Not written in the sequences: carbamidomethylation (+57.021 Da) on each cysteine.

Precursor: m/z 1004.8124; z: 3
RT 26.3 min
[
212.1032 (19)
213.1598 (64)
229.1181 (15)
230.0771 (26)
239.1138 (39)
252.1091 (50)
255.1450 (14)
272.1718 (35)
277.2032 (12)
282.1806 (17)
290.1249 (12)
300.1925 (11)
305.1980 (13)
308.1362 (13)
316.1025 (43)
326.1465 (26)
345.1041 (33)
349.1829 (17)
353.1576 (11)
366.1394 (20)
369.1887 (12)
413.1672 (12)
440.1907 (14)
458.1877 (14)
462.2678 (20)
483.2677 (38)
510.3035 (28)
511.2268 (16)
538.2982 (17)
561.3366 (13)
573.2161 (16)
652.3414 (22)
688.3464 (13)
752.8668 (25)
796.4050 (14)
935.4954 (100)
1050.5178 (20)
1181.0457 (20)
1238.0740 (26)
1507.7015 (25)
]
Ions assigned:
  272.17 y_2 +PR
  483.27 y_4 +PN
  688.35 y_11^2+
  752.87 y_12^2+ +E
  1181.05 y_20^2+
  1238.07 y_21^2+ +N
  213.16 b_2 +LV
  300.19 b_3 +S
  538.30 b_5 +TH
  652.34 b_6 +N
  255.15 y_2-NH3
  369.19 y_3-NH3
  796.41 y_7-NH3
  282.18 b_3-H2O
  510.30 a_5
  308.14 int(STH-H2O)
  326.15 int(STH)
  353.16 int(THN)
  440.19 int(STHN)
Match: LVSTHNAEENNALDEFTQWSSRPNPR (high, 90%)
Molecular formula: C128H194N40O45
Precursor mass error: +1.1 ppm
Share of listed intensity explained: 44%
Bonds covered: 8 of 25
Neutral mass: 3011.415 Da
Specificity: one end was not made by the enzyme
Order not fixed by the main ion series: L1-V2, T4-H5, A7-D14, F16-R22, P23-N24, P25-R26

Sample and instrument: The sample: organism: Vibrio anguillarum. The sample was digested using trypsin. The instrument was Q Exactive, and the fragmentation method was HCD.